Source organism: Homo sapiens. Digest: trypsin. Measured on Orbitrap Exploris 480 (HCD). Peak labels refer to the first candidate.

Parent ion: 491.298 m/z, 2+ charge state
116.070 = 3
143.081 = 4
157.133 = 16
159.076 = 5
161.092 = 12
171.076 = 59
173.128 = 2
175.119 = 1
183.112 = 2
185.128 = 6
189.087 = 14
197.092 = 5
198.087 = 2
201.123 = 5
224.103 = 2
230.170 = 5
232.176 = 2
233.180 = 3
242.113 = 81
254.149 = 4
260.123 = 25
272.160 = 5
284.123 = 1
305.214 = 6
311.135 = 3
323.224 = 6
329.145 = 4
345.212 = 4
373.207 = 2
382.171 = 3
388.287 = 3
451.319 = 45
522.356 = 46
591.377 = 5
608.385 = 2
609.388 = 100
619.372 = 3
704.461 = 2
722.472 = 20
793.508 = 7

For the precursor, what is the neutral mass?
Neutral mass = 2 × (m/z − 1.00728) = 980.581 Da.

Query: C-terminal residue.
Lysine [K].

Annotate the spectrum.
* 451.319 = y1 +K(tmtpro)
* 522.356 = y2 +A
* 609.388 = y3 +S
* 722.472 = y4 +L
* 793.508 = y5 +A
* 189.087 = b2 +TS
* 260.123 = b3 +A
* 373.207 = b4 +L
* 591.377 = y3-H2O
* 704.461 = y4-H2O
* 171.076 = b2-H2O
* 242.113 = b3-H2O
* 161.092 = a2
* 345.212 = a4
* 157.133 = internal-AL-CO
* 159.076 = internal-SA
* 173.128 = internal-LS-CO
* 183.112 = internal-LS-H2O
* 185.128 = internal-AL
* 201.123 = internal-LS
* 254.149 = internal-SAL-H2O
* 272.160 = internal-SAL
* 305.214 = whole tag

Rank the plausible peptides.
#1 TSALSAK(tmtpro) - 0.99